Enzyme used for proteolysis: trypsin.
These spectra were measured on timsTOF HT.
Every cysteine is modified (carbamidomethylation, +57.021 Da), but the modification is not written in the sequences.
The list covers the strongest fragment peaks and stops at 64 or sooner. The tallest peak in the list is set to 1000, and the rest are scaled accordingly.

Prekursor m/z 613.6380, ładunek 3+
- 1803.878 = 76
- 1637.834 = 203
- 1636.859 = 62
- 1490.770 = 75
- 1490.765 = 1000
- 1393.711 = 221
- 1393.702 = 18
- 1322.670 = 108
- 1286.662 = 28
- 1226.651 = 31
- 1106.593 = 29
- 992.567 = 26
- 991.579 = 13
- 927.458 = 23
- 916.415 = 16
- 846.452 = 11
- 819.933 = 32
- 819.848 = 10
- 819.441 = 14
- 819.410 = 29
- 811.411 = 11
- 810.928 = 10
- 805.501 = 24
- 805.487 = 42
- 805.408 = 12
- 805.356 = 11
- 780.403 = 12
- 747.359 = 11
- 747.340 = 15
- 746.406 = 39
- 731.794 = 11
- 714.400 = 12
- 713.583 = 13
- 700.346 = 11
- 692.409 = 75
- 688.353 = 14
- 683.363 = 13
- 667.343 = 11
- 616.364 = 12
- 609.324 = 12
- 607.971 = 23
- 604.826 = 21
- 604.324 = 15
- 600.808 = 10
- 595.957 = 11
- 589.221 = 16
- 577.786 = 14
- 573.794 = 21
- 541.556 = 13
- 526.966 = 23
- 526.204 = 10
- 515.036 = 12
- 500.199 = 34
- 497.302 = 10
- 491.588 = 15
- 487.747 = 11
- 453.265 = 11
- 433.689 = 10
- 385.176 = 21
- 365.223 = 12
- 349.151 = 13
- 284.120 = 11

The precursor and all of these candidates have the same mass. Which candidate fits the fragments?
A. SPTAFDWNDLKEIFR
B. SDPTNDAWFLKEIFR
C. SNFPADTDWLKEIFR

C (SNFPADTDWLKEIFR).

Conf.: 99%
Explained peaks:
1490.765,y12
1393.711,y11
1637.834,y13
1322.670,y10
692.409,y5
805.487,y6
500.199,internal-PADTD
819.410,y13^2+
1106.593,y8
607.971,precursor-NH3^3+
604.826,y9^2+ iso1
604.324,y9^2+
688.353,y11-H2O^2+
349.151,b3
991.579,y7